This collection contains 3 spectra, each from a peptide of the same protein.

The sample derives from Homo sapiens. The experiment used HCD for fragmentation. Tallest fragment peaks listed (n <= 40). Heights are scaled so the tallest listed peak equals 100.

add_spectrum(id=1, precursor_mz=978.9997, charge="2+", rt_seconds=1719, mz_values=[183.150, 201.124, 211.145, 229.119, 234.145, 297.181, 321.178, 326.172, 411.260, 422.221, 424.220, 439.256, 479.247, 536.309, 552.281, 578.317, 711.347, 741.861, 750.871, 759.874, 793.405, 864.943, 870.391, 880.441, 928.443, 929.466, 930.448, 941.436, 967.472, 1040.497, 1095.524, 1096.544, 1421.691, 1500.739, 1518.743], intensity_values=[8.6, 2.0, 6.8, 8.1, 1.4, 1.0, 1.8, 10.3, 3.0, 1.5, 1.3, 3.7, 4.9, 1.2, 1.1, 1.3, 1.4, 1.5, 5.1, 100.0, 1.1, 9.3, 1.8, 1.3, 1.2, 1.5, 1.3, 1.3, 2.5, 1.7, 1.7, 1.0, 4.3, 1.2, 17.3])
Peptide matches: {"VEPLPPTQQSSGSAVGTSSK": "99%"}
Identified fragments: y2 +SK (234.145), y3 +S (321.178), y4 +T (422.221), y5 +G (479.247), y6 +V (578.317), y9 +GSA (793.405), y10 +S (880.441), y11 +S (967.472), y12 +Q (1095.524), y15 +PTQ (1421.691), y15^2 (711.347), y16 +P (1518.743), y16^2 (759.874), y18^2 +PL (864.943), y19^2 +E (929.466), b2 +VE (229.119), b3 +P (326.172), b4 +L (439.256), b5 +P (536.309), y16-18 (1500.739), y16-18^2 (750.871), a2 (201.124), a4 (411.260), internal PL-28 (183.150), internal PL (211.145), internal PPTQ (424.220), internal PPTQQ (552.281)

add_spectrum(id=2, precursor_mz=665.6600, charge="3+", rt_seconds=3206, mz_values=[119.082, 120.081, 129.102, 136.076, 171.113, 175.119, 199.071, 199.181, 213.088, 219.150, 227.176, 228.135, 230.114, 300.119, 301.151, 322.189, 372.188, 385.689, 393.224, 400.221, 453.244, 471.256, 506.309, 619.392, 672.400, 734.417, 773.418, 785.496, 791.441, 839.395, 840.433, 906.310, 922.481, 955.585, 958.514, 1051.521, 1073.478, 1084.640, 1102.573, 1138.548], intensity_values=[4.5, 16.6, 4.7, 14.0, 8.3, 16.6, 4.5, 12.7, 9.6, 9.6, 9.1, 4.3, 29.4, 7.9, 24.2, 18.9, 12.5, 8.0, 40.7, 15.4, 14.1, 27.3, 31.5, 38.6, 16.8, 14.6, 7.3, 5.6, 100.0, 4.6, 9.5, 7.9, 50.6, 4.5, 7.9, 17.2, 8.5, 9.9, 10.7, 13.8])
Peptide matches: {"TQAVAPDSSSEMGDLLAFR": "99%"}
Identified fragments: y1 +R (175.119), y2 +F (322.189), y3 +A (393.224), y4 +L (506.309), y5 +L (619.392), y6 +D (734.417), y7 +G (791.441), y8 +M (922.481), y9 +E (1051.521), y10 +S (1138.548), b2 +TQ (230.114), b3 +A (301.151), b4 +V (400.221), b5 +A (471.256), b11 (1073.478), y7-18 (773.418), b2-17 (213.088), b5-18 (453.244), b9-18 (839.395), internal AV (171.113), internal LL-28 (199.181), internal LL (227.176), internal PDS (300.119), Imm-F (120.081)

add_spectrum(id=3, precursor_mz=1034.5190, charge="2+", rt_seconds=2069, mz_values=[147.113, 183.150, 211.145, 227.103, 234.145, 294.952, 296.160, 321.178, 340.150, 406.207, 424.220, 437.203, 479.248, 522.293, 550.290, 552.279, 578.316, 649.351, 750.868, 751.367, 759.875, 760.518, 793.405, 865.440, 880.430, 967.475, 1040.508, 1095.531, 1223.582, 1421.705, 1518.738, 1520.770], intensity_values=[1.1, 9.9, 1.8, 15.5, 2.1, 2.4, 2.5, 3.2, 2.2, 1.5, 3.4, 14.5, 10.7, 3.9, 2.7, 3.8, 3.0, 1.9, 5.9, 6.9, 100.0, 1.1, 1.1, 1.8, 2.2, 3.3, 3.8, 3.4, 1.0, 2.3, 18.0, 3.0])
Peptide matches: {"[-17.0265]-QVEPLPPTQQSSGSAVGTSSK": "99%"}
Identified fragments: y1 +K (147.113), y2 +S (234.145), y3 +S (321.178), y5 +GT (479.248), y6 +V (578.316), y7 +A (649.351), y9 +GS (793.405), y10 +S (880.430), y11 +S (967.475), y12 +Q (1095.531), y13 +Q (1223.582), y15 +PT (1421.705), y16 +P (1518.738), y16^2 (759.875), b3 +[-17.0265]-QVE (340.150), b4 +P (437.203), b5 +L (550.290), y16-18^2 (750.868), y16-17^2 (751.367), a5 (522.293), internal PL-28 (183.150), internal PL (211.145), internal EP (227.103), internal PPT (296.160), internal PPTQ (424.220), internal PPTQQ (552.279)

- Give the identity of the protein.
  Prostacyclin receptor (PTGIR, P43119).

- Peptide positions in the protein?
  TQAVAPDSSSEMGDLLAFR (261-279), QVEPLPPTQQSSGSAVGTSSK (356-376), VEPLPPTQQSSGSAVGTSSK (357-376).

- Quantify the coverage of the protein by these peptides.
  Residue count: 40 covered of 386 total (10%).